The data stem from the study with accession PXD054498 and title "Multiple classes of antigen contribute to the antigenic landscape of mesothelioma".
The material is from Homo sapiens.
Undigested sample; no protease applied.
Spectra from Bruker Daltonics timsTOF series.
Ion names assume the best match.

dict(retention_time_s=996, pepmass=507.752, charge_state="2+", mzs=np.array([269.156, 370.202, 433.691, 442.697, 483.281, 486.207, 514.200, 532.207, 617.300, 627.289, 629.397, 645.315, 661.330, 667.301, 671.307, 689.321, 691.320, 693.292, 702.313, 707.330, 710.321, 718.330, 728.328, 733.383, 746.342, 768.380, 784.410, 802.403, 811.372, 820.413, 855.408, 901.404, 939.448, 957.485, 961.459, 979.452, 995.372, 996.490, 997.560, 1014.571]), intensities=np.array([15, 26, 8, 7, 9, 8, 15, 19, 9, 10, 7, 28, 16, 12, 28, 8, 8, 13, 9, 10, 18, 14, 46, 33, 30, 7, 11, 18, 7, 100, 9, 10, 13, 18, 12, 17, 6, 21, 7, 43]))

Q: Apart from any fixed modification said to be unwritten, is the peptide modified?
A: Modifications to report: none.

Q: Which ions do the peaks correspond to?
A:
269.156,y2
370.202,y3
483.281,y4
514.200,b5-H2O
532.207,b5
617.300,a6
627.289,b6-H2O
645.315,b6
728.328,b7-H2O
733.383,y6
746.342,b7
802.403,y7-H2O
820.413,y7
939.448,y8-H2O
957.485,y8

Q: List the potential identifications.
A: GHSSYITHL - secure, 99%

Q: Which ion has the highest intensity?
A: It is y7 at m/z 820.413: the last 7 residues (SSYITHL), charge 1+.

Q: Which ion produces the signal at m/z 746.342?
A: The ion at m/z 746.342 is b7, corresponding to the first 7 residues (GHSSYIT), charge 1+.